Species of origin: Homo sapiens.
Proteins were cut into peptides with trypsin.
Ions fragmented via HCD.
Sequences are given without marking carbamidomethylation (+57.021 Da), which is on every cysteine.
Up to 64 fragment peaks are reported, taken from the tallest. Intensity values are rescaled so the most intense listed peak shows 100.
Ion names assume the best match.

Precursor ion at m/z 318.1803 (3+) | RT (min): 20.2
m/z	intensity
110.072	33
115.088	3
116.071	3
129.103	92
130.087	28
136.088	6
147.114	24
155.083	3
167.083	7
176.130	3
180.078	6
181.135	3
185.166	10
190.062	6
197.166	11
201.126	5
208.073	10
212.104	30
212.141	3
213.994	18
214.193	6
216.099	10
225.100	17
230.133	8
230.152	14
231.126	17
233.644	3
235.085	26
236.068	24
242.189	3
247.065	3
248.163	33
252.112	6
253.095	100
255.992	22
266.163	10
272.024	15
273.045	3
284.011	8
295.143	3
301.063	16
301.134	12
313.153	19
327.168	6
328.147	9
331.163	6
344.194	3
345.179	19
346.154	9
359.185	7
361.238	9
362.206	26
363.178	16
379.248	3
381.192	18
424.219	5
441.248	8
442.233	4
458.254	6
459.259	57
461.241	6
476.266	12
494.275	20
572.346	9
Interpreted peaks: 110.07 is immonium H; 116.07 is y_2-17(2+); 129.10 is y_1-18; 130.09 is y_1-17; 147.11 is y_1; 212.10 is internal-PN; 214.19 is internal-KL-28; 216.10 is internal-NT; 225.10 is a_2; 230.13 is y_4(2+); 230.15 is y_2-18; 235.09 is b_2-18; 242.19 is internal-KL; 248.16 is y_2; 253.10 is b_2; 266.16 is internal-HK; 295.14 is internal-PNT-18; 313.15 is internal-PNT; 344.19 is y_3-18; 345.18 is y_3-17; 362.21 is y_3; 363.18 is b_3-18; 379.25 is internal-HKL; 381.19 is b_3; 441.25 is y_4-18; 442.23 is y_4-17; 459.26 is y_4; 476.27 is b_4-18; 494.28 is b_4; 572.35 is y_5
ID: DHKLPNTK
Probability: 0.99
Modifications: none
Matched intensity: 70%
Cleavages seen: 6 of 7
Neutral mass: 951.519 Da